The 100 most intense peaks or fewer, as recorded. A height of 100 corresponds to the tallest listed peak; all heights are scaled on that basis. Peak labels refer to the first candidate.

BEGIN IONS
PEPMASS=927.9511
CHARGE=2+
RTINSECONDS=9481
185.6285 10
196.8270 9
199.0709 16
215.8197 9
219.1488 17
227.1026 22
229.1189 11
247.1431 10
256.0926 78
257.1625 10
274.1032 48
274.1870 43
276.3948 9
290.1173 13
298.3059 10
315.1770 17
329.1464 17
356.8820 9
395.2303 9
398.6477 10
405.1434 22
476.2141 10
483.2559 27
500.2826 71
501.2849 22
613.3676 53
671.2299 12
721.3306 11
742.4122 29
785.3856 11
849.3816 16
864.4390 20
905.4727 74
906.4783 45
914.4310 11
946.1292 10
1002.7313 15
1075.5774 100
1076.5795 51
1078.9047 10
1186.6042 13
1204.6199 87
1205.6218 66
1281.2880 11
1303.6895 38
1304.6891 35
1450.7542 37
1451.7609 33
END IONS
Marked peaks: 199.0709 is b2-H2O, 219.1488 is internal-FV-CO, 227.1026 is internal-PE, 229.1189 is internal-VE, 247.1431 is internal-FV, 256.0926 is b3-H2O, 257.1625 is y2-NH3, 274.1032 is b3, 274.1870 is y2, 290.1173 is internal-TGM, 405.1434 is b4, 483.2559 is y4-NH3, 500.2826 is y4, 501.2849 is y4 13C, 613.3676 is y5, 742.4122 is y6, 905.4727 is y7, 906.4783 is y7 13C, 1075.5774 is y9, 1076.5795 is y9 13C, 1186.6042 is y10-H2O, 1204.6199 is y10, 1205.6218 is y10 13C, 1303.6895 is y11, 1304.6891 is y11 13C, 1450.7542 is y12, 1451.7609 is y12 13C
Rank 1: DTGMFVEGIYEIPEVR, probability 99%
PTMs: none | Theoretical neutral mass: 1853.8870 Da | Backbone bonds with an ion: 10 of 15 | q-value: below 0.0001 | From protein: Phosphofructokinase (pfk-1, Q8KC23)

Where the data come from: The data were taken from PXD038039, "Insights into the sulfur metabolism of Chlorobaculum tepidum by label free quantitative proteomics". The sample derives from Chlorobaculum tepidum TLS. Sample conditions: material: whole cell lysate; time: 20 hours post incubation. Protease used: trypsin. The fragments were produced by HCD.